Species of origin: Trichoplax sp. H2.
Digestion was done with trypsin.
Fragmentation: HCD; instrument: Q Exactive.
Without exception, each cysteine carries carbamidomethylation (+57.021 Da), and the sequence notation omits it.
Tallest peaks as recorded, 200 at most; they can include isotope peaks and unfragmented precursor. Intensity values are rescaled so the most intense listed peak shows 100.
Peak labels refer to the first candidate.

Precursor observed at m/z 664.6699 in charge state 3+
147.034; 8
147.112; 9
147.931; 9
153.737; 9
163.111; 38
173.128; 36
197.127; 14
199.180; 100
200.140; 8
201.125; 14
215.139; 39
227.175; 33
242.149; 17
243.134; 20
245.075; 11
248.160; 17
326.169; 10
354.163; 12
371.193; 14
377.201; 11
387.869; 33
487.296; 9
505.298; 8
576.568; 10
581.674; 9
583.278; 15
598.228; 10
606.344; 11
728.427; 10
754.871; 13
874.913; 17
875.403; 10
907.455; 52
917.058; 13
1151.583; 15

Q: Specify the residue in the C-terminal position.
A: Lysine [K].

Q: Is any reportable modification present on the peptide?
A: None to report.

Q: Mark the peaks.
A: [(147.112, "y1"), (248.160, "y2"), (377.201, "y3"), (505.298, "y4"), (606.344, "y5"), (907.455, "y7"), (1151.583, "y9"), (754.871, "y12++"), (227.175, "b2"), (487.296, "y4-H2O"), (874.913, "y14-NH3++"), (199.180, "a2"), (215.139, "internal-EL-CO"), (242.149, "internal-LQ"), (243.134, "internal-EL"), (245.075, "internal-ED"), (371.193, "internal-LQE")]

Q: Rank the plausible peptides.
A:
* ILQELEDMIDWTKETK	secure

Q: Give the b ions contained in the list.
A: b2.

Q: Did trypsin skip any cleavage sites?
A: Missed sites: 1, after K13.

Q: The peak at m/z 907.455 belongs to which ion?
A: mz=907.455; ion=y7; description=the last 7 residues (DWTKETK), charge 1+